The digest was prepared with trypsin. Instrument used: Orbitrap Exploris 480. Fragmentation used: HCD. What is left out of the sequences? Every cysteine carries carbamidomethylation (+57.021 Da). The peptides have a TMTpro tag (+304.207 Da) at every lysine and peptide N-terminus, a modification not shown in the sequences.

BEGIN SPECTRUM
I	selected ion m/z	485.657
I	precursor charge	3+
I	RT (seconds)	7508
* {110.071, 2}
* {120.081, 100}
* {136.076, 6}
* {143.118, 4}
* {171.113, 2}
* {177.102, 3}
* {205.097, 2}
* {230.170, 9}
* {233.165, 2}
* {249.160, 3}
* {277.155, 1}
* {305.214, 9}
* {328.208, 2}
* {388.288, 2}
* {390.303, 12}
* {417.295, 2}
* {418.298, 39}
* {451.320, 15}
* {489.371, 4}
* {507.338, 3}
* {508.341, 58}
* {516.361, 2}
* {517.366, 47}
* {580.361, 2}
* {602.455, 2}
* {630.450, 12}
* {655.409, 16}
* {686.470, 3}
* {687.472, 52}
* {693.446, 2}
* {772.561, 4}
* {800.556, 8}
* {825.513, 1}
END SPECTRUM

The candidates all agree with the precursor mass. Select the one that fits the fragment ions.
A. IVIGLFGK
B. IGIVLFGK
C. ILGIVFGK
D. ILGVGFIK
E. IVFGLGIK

Answer: A

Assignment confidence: confident, 99%
Peak assignments:
120.081	immonium F
508.341	y2
687.472	b4
517.366	b2
418.298	b1
655.409	y3
451.320	y1
630.450	b3
390.303	a1
305.214	tag ion
800.556	b5
772.561	a5
143.118	int(IG-CO)
489.371	a2
177.102	int(FG-CO)
205.097	int(FG)
602.455	a3
328.208	y3++
171.113	int(IG)
825.513	y5